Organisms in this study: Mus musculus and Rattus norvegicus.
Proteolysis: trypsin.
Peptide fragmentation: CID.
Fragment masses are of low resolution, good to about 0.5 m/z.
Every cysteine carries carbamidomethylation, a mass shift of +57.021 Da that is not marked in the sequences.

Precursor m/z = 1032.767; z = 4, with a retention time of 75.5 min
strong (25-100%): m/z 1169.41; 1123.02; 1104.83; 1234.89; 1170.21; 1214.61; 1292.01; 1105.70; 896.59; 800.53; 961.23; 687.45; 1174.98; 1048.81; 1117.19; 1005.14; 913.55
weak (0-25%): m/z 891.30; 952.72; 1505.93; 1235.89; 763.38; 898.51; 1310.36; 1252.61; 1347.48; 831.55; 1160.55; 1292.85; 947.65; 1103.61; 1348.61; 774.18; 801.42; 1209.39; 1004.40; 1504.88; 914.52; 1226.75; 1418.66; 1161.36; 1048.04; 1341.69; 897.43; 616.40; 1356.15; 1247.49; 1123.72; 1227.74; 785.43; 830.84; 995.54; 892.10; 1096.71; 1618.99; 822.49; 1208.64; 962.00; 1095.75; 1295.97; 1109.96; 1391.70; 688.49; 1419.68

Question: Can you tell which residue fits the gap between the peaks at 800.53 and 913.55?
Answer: The observed gap, 113.02, agrees with the residue mass of leucine or isoleucine (L/I), 113.08.

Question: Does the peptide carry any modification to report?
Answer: No, nothing to report.

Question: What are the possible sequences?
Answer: ISSSLCDPKDPFAQNMEISNLYIYDTVLLLANAFHK
Conf.: high, 99%

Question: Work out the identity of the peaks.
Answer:
ion	m/z
y5	616.40
y6	687.45
y6 isotope	688.49
b7	763.38
y7	800.53
y7 isotope	801.42
y15++	891.30
b16++	896.59
y8	913.55
y8 isotope	914.52
y16++	947.65
b17++	961.23
b10	1103.61
y19++	1104.83
y29+++	1123.02
y20++	1169.41
b21++	1174.98
y31+++	1214.61
y11	1226.75
y11 isotope	1227.74
y21++	1234.89
y22++	1292.01
y34+++	1310.36
y12	1341.69
y23++	1356.15
y24++	1391.70
b13	1418.66
b13 isotope	1419.68
y13	1504.88

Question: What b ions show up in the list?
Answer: b7, b10, b13, b16, b17 and b21.

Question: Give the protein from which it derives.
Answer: Glutamate receptor ionotropic, delta-2 (Grid2, Q61625, Mus musculus), residues 305 to 340.

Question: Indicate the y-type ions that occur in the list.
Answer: y5, y6, y7, y8, y11, y12, y13, y15, y16, y19, y20, y21, y22, y23, y24, y29, y31 and y34.

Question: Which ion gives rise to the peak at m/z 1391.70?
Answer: That's y24++ at m/z 1391.70, in other words the last 24 residues (AQNMEISNLYIYDTVLLLANAFHK), charge 2+.